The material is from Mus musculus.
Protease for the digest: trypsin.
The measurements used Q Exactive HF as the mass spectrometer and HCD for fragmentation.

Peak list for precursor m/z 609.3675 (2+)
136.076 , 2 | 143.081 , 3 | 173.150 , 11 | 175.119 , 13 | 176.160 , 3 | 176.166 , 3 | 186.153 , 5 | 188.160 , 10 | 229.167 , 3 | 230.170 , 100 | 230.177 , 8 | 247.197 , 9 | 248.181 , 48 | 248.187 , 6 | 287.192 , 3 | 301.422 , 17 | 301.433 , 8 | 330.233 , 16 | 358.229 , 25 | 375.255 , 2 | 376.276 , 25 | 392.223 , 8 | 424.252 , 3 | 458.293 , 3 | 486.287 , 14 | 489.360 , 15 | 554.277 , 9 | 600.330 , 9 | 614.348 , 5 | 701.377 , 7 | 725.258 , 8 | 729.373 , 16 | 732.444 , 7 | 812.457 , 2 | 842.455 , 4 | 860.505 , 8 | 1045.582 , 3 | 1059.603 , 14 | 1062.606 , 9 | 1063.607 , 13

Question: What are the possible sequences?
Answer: [+229.1629]-QGANEIK[+229.1629] - 98%

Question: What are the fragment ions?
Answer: 230.170 = intact tag, 358.229 = b1, 376.276 = y1, 729.373 = b5, 330.233 = a1, 489.360 = y2, 486.287 = b3, 600.330 = b4, 860.505 = y6, 701.377 = a5, 732.444 = y4, 842.455 = b6, 458.293 = a3